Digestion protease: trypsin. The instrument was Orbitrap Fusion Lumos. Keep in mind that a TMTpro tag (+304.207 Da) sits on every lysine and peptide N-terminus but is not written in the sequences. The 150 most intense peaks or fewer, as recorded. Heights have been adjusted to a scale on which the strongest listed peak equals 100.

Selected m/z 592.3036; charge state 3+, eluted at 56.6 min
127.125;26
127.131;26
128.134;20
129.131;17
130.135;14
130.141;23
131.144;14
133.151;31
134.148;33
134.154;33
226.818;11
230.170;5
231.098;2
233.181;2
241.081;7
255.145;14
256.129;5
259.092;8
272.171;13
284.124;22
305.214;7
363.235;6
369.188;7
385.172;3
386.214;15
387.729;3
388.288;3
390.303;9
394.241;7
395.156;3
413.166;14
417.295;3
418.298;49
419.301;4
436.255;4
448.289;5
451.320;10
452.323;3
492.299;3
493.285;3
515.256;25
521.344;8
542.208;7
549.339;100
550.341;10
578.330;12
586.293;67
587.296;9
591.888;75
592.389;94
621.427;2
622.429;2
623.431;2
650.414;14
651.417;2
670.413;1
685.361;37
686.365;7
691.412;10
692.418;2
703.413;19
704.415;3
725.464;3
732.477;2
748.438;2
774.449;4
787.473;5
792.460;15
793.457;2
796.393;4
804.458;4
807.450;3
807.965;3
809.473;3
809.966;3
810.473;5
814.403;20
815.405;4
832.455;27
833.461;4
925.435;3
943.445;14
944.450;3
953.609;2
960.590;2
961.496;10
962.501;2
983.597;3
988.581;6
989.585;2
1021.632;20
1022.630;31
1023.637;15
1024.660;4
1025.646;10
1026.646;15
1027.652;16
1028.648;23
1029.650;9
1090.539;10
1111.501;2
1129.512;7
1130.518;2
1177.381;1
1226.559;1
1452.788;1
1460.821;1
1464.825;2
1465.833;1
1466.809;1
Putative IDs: {"LMPGEEEVAENPR": "99%"}
Modifications: only the fixed ones; Elemental formula: C69[13C]7H124N18[15N]2O26S; Theoretical neutral mass: 1773.8892 Da; Error: -0.1 ppm; Cleavages seen: 11 of 12; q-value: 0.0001; Observed mass: 1773.889 Da
Peak identities:
* 127.125 = tag reporter
* 127.131 = tag reporter
* 128.134 = tag reporter
* 129.131 = tag reporter
* 130.135 = tag reporter
* 130.141 = tag reporter
* 131.144 = tag reporter
* 133.151 = tag reporter
* 134.148 = tag reporter
* 134.154 = tag reporter
* 231.098 = EE-CO internal
* 241.081 = EE-H2O internal
* 255.145 = y2-NH3
* 259.092 = EE internal
* 272.171 = y2
* 284.124 = PGE internal
* 305.214 = whole tag
* 369.188 = y3-NH3
* 386.214 = y3
* 390.303 = a1
* 413.166 = PGEE internal
* 418.298 = b1
* 419.301 = b1+i
* 515.256 = y4
* 521.344 = a2
* 542.208 = PGEEE internal
* 549.339 = b2
* 550.341 = b2+i
* 586.293 = y5
* 587.296 = y5+i
* 685.361 = y6
* 686.365 = y6+i
* 703.413 = b4
* 704.415 = b4+i
* 796.393 = y7-H2O
* 804.458 = a5
* 814.403 = y7
* 815.405 = y7+i
* 832.455 = b5
* 833.461 = b5+i
* 925.435 = y8-H2O
* 943.445 = y8
* 944.450 = y8+i
* 961.496 = b6
* 962.501 = b6+i
* 1090.539 = b7
* 1111.501 = y10-H2O
* 1129.512 = y10
* 1130.518 = y10+i
* 1226.559 = y11
Probable second peptide in the scan: MAALTPVHAQK, charge 3, m/z 592.35; its peaks: y1 451.320, b3 578.330, y3 650.414, b4 691.412, y4 787.473, b5 792.460, y6 983.597, b7 988.581